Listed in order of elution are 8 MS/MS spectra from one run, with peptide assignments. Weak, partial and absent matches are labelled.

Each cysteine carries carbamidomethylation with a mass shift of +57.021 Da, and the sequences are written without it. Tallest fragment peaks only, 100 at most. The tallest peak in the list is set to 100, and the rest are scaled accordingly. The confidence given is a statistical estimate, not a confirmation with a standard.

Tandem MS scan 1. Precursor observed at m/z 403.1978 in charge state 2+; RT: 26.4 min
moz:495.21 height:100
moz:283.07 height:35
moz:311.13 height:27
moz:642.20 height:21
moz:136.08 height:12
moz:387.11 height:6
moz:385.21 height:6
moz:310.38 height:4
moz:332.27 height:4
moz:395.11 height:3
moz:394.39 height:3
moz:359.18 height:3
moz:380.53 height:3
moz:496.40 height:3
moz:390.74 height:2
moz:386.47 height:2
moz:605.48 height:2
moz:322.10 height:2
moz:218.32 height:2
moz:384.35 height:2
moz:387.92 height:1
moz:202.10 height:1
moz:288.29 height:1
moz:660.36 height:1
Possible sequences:
1. EAMDAIR (prob. 30%)
2. EAMDALR (prob. 30%)
3. something else (prob. 40%)
Peak annotations (first sequence): 332.27 (b3), 394.39 (prec-18(2+)), 359.18 (y3), 288.29 (y2)

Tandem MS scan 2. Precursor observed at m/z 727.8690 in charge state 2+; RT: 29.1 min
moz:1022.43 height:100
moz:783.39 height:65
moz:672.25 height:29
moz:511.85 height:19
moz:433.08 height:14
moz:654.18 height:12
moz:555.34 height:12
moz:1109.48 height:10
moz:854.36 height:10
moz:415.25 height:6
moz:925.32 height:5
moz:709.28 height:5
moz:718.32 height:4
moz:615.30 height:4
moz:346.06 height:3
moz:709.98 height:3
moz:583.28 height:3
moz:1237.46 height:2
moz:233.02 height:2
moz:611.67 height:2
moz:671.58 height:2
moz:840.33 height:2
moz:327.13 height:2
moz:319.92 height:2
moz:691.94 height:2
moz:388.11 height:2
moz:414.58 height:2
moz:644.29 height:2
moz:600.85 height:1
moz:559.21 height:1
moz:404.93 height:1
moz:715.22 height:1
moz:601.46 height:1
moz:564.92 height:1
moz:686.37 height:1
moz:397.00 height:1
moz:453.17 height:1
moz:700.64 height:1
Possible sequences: no peptide assigned

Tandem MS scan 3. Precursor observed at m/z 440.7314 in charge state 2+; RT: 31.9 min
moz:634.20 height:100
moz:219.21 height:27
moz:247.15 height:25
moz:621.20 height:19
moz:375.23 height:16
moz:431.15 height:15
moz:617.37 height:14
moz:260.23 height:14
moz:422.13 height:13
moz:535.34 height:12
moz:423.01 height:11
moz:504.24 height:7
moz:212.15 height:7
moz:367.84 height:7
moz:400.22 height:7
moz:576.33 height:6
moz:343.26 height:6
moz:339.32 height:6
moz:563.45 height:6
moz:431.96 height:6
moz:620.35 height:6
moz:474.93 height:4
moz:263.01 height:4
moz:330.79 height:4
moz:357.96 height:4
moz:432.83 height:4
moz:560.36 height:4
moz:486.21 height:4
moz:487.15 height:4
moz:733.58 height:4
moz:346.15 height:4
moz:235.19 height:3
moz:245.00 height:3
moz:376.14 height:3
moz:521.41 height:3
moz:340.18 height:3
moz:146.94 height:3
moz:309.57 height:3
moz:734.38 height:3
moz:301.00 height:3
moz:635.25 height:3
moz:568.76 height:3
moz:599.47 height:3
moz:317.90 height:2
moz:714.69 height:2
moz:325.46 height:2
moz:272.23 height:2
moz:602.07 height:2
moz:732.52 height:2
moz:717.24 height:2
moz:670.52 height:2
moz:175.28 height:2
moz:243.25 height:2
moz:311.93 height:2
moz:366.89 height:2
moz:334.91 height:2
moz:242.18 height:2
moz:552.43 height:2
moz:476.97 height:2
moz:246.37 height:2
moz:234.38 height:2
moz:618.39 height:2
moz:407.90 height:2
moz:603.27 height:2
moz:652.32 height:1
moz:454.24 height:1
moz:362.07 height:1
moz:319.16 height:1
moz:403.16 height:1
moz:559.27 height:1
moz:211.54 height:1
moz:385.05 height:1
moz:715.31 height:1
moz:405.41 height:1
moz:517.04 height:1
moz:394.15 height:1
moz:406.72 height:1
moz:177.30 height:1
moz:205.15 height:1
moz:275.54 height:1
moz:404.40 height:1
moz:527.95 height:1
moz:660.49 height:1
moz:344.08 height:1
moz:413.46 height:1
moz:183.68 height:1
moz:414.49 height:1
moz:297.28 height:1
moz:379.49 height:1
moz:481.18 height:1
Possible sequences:
1. FVVCDIK (prob. 90%)
Protein match: Os06g0231300 protein (Os06g0231300, A3B9X9); Organism: Oryza sativa; Order not fixed by the main ion series: F1-V2, I6-K7
Peak annotations: 634.20 (y5), 219.21 (a2), 247.15 (b2), 621.20 (b5), 375.23 (y3), 617.37 (y5-17), 260.23 (y2), 535.34 (y4), 346.15 (b3), 376.14 (y3 isotope), 635.25 (y5 isotope), 243.25 (y2-17), 618.39 (y5-17 isotope)

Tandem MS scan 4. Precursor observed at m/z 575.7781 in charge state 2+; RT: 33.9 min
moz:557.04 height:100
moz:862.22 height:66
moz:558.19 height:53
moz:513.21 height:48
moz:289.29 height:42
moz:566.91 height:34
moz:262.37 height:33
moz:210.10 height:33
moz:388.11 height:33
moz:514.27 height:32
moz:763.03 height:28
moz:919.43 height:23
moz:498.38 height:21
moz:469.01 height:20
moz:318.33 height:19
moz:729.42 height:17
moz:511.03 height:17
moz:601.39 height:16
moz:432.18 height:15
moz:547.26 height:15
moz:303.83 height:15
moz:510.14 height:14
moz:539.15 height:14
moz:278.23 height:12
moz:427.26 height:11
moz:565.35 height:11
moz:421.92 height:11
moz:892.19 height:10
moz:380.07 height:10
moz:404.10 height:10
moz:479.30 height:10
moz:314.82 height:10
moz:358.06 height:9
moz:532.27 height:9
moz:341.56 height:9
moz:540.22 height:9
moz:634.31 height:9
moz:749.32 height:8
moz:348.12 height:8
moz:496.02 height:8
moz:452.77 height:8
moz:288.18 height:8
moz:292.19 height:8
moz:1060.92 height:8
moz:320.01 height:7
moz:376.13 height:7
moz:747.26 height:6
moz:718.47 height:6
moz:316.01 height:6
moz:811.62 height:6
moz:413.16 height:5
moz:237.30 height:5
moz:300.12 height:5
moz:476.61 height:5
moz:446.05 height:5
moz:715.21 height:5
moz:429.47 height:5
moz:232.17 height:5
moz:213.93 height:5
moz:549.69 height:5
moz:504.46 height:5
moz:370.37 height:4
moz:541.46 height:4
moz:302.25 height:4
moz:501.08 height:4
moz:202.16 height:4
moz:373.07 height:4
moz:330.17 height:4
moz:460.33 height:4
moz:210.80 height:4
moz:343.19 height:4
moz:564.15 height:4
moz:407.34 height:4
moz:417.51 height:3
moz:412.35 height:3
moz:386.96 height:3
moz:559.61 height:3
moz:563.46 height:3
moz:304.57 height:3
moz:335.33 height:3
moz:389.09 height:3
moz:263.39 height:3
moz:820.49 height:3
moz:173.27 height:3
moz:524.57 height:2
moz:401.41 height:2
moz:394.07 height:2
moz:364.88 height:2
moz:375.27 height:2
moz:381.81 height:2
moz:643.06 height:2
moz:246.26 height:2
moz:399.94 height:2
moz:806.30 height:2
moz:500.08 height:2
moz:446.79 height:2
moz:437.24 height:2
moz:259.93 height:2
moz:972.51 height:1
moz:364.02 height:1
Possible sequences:
1. [+42.0106]-SEYQNVVGGR (prob. 75%)
2. something else (prob. 25%)
Peak annotations: 862.22 (b7), 289.29 (y3), 566.91 (prec-18(2+)), 388.11 (y4), 919.43 (b8), 729.42 (y7), 601.39 (y6), 421.92 (b3), 404.10 (b3-18), 532.27 (b4-18), 232.17 (y2), 389.09 (y4 isotope), 394.07 (a3)

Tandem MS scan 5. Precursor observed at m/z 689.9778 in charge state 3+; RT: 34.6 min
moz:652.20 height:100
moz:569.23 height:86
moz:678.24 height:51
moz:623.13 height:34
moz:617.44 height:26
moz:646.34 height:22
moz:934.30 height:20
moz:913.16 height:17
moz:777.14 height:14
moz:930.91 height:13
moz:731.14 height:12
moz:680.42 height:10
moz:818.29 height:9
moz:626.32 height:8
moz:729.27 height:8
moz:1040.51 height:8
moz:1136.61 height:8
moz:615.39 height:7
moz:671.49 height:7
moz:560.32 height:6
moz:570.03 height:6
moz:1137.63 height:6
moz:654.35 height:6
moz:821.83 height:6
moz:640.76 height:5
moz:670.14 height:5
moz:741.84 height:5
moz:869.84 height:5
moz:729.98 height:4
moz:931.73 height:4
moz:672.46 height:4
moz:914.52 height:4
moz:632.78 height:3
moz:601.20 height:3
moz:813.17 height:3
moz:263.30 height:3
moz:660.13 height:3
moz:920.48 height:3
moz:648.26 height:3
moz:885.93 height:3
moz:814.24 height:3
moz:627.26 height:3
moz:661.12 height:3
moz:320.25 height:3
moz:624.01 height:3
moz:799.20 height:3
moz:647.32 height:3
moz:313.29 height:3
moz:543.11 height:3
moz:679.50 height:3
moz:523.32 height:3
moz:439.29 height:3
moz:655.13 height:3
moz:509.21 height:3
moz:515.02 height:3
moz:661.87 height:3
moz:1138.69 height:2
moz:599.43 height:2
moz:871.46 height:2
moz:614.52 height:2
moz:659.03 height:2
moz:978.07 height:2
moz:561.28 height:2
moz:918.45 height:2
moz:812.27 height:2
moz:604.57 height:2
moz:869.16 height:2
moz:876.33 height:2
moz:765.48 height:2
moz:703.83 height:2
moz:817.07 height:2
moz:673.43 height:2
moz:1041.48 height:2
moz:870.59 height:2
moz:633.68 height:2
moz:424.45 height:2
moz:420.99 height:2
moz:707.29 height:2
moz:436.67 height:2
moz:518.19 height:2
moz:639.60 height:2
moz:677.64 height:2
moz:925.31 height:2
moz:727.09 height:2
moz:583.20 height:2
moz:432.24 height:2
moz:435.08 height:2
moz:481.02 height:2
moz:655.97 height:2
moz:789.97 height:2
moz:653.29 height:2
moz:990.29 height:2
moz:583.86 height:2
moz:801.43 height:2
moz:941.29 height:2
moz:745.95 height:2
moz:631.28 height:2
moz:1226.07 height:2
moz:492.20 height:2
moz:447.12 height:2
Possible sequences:
1. [+42.0106]-ASPQCCANPPTLNPAGGEGK (prob. 99%)
Order not fixed by the main ion series: C6-A7, P10-L12, P14-K20
Peak annotations: 569.23 (y12(2+)), 617.44 (y13-18(2+)), 934.30 (y18(2+)), 913.16 (b8-18), 626.32 (y13(2+)), 729.27 (y8), 1040.51 (y11), 615.39 (y7), 821.83 (y16(2+)), 741.84 (y15(2+)), 885.93 (y17(2+)), 978.07 (y19(2+)), 1041.48 (y11 isotope)

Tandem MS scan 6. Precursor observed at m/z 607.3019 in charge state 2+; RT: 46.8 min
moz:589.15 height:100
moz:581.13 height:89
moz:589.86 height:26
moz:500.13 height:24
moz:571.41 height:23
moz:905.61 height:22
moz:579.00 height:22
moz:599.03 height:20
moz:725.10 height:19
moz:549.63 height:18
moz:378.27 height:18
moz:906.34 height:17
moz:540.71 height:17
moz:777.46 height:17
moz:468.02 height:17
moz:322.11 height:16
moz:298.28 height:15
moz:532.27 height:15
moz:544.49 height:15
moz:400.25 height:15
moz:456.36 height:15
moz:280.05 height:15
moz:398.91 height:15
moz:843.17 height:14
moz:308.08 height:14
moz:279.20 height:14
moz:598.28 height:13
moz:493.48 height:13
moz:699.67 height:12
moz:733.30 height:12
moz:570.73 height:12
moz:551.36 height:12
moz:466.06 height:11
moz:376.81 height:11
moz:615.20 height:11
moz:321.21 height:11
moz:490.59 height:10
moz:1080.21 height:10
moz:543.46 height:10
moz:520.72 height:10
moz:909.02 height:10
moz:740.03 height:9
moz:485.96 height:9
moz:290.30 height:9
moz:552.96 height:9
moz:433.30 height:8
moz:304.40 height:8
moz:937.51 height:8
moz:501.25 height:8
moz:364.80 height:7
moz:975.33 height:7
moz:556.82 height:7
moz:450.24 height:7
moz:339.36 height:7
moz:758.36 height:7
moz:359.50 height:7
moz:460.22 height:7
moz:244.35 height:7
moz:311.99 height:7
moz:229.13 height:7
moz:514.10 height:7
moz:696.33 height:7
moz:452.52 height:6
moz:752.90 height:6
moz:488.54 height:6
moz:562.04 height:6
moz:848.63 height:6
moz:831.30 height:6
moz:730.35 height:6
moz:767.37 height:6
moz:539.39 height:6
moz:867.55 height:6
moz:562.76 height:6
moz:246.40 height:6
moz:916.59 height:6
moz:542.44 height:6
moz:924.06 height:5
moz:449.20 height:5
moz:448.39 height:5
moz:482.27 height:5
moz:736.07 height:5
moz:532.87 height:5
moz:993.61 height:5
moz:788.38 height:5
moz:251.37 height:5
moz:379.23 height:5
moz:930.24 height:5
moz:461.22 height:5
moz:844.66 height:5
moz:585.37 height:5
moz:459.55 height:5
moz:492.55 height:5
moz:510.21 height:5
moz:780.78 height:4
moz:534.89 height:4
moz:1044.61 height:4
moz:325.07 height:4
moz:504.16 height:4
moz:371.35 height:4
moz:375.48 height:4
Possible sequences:
1. GIAEDIPPLSSD (prob. 75%)
2. something else (prob. 25%)
Peak annotations: 581.13 (b6-18), 500.13 (y5-18), 599.03 (b6), 906.34 (b9), 468.02 (b5-18), 843.17 (y8), 308.08 (y3), 598.28 (prec-18(2+)), 615.20 (y6), 1080.21 (b11), 485.96 (b5), 501.25 (y5-18 isotope), 975.33 (b10-18), 696.33 (b7)

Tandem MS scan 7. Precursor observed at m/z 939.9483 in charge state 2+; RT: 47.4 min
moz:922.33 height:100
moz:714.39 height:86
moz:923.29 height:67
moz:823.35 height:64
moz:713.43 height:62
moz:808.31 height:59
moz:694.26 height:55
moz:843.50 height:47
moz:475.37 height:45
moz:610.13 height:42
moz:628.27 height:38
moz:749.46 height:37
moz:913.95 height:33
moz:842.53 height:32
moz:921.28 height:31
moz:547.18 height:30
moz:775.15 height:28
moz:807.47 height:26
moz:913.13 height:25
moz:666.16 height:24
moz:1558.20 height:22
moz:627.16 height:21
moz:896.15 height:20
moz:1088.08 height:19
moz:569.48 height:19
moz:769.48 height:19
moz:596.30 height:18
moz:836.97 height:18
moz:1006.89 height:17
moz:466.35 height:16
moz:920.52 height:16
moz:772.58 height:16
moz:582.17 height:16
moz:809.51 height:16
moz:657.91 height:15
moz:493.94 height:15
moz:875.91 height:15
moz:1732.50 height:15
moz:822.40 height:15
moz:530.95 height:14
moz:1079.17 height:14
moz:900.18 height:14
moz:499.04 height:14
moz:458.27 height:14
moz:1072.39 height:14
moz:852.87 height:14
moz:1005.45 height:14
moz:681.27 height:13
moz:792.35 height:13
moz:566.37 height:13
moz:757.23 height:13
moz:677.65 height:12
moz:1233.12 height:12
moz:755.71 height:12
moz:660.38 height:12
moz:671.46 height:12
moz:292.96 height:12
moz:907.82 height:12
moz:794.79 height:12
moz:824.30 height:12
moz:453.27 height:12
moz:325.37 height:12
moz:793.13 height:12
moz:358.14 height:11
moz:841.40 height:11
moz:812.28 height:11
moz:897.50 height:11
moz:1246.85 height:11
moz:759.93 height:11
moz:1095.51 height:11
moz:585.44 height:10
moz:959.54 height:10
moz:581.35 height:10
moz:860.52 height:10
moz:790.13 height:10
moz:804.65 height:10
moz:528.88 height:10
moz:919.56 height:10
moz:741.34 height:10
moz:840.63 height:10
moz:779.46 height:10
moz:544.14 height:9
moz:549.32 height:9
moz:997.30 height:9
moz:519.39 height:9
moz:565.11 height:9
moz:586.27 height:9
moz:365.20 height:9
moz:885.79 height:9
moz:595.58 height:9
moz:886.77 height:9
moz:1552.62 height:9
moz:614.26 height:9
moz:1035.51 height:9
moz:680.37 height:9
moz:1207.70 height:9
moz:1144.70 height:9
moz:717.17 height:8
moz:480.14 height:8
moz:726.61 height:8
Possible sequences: unassigned

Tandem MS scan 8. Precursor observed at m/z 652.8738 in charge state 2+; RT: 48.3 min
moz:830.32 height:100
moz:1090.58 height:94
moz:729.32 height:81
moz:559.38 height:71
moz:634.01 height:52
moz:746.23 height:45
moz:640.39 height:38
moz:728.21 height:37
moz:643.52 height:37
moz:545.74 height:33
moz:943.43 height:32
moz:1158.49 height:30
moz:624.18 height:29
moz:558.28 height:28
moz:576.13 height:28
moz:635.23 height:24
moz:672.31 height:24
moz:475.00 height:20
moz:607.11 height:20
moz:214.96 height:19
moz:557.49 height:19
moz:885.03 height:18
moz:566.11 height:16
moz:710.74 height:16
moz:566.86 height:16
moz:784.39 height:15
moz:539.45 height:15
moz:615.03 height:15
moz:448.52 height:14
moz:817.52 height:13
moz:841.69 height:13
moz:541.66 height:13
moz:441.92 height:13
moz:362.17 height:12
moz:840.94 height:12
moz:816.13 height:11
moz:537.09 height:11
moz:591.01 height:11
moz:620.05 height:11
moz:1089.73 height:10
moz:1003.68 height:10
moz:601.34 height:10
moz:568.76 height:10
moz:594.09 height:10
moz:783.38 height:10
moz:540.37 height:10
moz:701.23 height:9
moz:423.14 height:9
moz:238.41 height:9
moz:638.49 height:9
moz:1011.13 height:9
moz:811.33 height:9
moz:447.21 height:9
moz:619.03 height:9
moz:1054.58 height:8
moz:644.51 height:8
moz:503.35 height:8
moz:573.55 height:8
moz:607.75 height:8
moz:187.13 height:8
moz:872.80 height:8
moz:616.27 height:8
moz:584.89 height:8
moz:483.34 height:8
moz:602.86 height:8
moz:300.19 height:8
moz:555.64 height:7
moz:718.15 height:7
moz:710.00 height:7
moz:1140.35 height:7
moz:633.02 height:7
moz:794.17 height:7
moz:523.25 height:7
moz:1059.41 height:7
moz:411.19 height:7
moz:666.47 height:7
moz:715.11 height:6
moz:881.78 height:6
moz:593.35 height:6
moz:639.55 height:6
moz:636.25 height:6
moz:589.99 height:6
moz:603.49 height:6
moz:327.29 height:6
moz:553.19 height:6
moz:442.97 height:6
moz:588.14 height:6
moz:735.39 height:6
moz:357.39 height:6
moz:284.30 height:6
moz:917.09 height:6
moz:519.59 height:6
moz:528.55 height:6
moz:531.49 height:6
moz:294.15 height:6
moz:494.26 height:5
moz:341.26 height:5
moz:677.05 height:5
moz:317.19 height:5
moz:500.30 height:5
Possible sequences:
1. TIFITGLPTDVK (prob. 95%)
Protein match: Mec-8 (OSJNBa0012K14.14, Q6YW21); Organism: Oryza sativa; Order not fixed by the main ion series: T1-I2, P8-D10
Peak annotations: 830.32 (y8), 1090.58 (y10), 729.32 (y7), 559.38 (y5), 746.23 (b7), 728.21 (b7-18), 643.52 (prec-18(2+)), 545.74 (y10(2+)), 943.43 (y9), 1158.49 (b11), 558.28 (b5-18), 576.13 (b5), 672.31 (y6), 475.00 (b4), 214.96 (b2), 362.17 (b3), 447.21 (a4), 187.13 (a2), 1059.41 (b10)

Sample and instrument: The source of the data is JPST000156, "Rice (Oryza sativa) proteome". The sample under study is from Oryza sativa. Recorded for this sample: material: undifferentiated cultured cells; extract: tryptic digest; fraction: SCX flow-through. Proteins were cut into peptides with trypsin. Run on LTQ Orbitrap, fragmented with CID. Low-resolution MS/MS; allow 0.5 m/z on fragment masses.